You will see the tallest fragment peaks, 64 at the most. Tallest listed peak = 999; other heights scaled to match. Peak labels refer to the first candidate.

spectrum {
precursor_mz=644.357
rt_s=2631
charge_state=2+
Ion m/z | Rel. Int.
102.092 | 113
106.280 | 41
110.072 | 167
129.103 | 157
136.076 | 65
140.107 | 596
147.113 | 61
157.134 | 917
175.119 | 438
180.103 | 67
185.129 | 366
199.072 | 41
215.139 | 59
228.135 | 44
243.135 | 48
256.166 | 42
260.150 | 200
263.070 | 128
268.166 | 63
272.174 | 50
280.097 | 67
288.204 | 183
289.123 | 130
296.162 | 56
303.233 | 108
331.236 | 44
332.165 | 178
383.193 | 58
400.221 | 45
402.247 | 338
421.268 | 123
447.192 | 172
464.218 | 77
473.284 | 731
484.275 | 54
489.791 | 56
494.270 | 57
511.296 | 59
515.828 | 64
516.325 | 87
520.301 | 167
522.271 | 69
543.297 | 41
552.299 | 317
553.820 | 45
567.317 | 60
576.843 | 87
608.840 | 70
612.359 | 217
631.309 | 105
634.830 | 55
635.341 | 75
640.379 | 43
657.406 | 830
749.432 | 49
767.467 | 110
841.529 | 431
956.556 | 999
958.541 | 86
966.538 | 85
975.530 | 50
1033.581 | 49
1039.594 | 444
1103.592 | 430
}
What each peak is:
| m/z | ion |
|---|---|
| 175.119 | y1 |
| 288.204 | y2 |
| 402.247 | y3 |
| 473.284 | y4 |
| 657.406 | y5 |
| 841.529 | y6 |
| 421.268 | y6²⁺ |
| 956.556 | y7 |
| 1103.592 | y8 |
| 552.299 | y8²⁺ |
| 608.840 | y9²⁺ |
| 185.129 | b2 |
| 332.165 | b3 |
| 447.192 | b4 |
| 631.309 | b5 |
| 640.379 | y5-NH3 |
| 1039.594 | y8-CH4SO |
| 520.301 | y8-CH4SO²⁺ |
| 543.297 | y8-H2O²⁺ |
| 576.843 | y9-CH4SO²⁺ |
| 268.166 | b3-CH4SO |
| 383.193 | b4-CH4SO |
| 567.317 | b5-CH4SO |
| 157.134 | a2 |
| 612.359 | prec-CH4SO²⁺ |
| 228.135 | int(NI) |
| 256.166 | int(K(+56.03)A) |
| 263.070 | int(M(+15.99)D) |
| 484.275 | int(DK(+56.03)K(+56.03)) |
Call: AIM(+15.99)DK(+56.03)K(+56.03)ANIR (0.90)
Modified residues: oxidation on M3, propionylation on K5 and propionylation on K6
Molecular formula: C55H98N16O17S
Monoisotopic mass: 1286.7017 Da
Explained intensity: 72%
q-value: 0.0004
Protein match: Elongation factor 2 (EEF2, P13639)
Residues: 11-20
Order not shown by the fragments: none

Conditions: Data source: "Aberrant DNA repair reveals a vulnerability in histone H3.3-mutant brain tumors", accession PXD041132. Sample source (organism): Homo sapiens. Sample conditions: strain: U2OS; material: cells (histone gel bands from total extract). The peptides result from digestion with trypsin. Fragmentation by HCD; spectra measured on Q Exactive HF.